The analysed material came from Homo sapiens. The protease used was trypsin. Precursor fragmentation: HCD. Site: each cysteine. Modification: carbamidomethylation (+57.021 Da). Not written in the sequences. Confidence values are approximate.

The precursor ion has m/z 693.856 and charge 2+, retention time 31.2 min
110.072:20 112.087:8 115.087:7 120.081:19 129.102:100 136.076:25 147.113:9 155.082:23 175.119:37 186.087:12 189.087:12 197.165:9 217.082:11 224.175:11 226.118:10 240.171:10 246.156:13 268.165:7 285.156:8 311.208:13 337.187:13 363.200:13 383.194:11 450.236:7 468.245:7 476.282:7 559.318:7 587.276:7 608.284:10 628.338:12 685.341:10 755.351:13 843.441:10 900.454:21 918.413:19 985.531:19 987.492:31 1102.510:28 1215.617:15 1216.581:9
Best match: (+43.01)-KLDSGGFYITSR, high, 99%
Molecular formula: C61H95N17O20
Bonds covered: 8 of 11
Protein: Proto-oncogene tyrosine-protein kinase Src (SRC, P12931)
Taxon: Homo sapiens
Neutral mass: 1385.697 Da
Order not shown by the fragments: G6-Y8, T10-S11
Annotated peaks:
immonium R-NH3 112.087
immonium F 120.081
immonium Y 136.076
y1 175.119
b2-NH3 268.165
y3 363.200
b3-NH3 383.194
y4 476.282
precursor-NH3++ 685.341
y7 843.441
y8 900.454
y9 987.492
y10 1102.510
y11 1215.617